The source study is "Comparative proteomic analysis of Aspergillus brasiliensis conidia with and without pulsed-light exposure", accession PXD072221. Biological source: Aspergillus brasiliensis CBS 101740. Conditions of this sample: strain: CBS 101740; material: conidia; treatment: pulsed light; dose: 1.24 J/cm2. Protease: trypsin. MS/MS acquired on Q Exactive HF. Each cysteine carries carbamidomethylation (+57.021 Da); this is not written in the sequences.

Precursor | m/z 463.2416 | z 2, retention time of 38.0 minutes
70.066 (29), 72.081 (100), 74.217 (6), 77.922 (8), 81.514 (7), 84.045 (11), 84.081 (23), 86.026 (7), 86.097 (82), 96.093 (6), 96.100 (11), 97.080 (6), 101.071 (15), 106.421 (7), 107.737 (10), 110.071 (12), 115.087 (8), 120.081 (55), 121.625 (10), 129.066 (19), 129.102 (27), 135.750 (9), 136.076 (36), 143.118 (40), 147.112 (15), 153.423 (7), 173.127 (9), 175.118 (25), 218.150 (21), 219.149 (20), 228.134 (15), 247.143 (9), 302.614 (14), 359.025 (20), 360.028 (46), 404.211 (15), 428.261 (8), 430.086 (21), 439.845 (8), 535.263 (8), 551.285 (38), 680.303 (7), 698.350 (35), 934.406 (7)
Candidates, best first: {"GAVFFGEAK": "near certain"}
Monoisotopic mass: 924.4705 Da
Matched intensity: 43%
Backbone bonds with an ion: 6 of 8
Source protein: Uncharacterized protein (ASPBRDRAFT_193969, A0A1L9UUE7)
Position in protein: 1236-1244
Organism: Aspergillus brasiliensis
Neutral mass: 924.469 Da
Stretches of unproven order: G1-A2, G6-E7
Fragment ions:
mz,ion
72.081,Imm-V
120.081,Imm-F
551.285,y(5)
698.350,y(6)
129.102,y(1)-H2O
84.081,Imm-K-NH3
218.150,y(2)
129.066,b(2)
147.112,y(1)
101.071,a(2)
404.211,y(4)
228.134,b(3)
84.045,Imm-E-H2O